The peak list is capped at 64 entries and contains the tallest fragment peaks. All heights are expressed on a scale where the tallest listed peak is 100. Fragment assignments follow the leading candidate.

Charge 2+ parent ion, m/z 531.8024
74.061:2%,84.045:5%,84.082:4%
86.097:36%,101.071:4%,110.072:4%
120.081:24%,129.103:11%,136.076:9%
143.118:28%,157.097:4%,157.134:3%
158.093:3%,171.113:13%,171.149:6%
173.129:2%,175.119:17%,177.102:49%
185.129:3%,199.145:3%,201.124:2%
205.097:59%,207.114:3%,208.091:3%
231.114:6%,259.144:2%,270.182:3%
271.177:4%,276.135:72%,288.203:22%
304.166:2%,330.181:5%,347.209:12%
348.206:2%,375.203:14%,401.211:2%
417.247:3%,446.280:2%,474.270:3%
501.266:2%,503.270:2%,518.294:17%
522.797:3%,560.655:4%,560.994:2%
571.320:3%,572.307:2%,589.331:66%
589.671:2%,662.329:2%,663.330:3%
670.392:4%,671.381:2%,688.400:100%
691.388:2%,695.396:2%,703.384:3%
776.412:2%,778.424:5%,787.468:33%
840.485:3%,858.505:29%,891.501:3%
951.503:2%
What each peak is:
y1 +R	175.119
y2 +I	288.203
y3 +E	417.247
y4 +T	518.294
y5 +A	589.331
y6 +V	688.400
y7 +V	787.468
y8 +A	858.505
b2 +GF	205.097
b3 +A	276.135
b4 +V	375.203
b5 +V	474.270
y1-NH3	158.093
y2-NH3	271.177
y4-NH3	501.266
y5-H2O	571.320
y5-NH3	572.307
y6-H2O	670.392
a2	177.102
a4	347.209
a5	446.280
parent-H2O++	522.797
AV-CO internal	143.118
AV internal	171.113
VV-CO internal	171.149
VV internal	199.145
AVV internal	270.182
Imm-T	74.061
Imm-E-H2O	84.045
Imm-L/I	86.097
Imm-F	120.081
Likeliest peptide: GFAVVATEIR (confidence 99%)
Mods: none | Formula: C48H79N13O14 | Calculated mass: 1061.5869 Da | Intensity explained: 85% | Bonds covered: 8 of 9 | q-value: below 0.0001 | Neutral mass: 1061.590 Da | Residues the ladder does not order: G1-F2

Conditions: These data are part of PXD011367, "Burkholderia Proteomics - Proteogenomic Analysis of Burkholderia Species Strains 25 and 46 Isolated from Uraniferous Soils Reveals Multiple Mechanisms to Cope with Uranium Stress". Source species: Burkholderia sp. H5.7(2011). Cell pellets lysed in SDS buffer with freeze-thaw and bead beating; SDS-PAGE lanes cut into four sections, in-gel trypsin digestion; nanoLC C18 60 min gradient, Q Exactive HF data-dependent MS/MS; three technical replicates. The sample: strain: SRS-46; genome: SAMN08567954; material: cells; treatment: untreated (no uranium); dose: 0 µM uranium; time: 1 day; medium: 4 M medium with 0.04% yeast extract. The proteins had been digested by trypsin.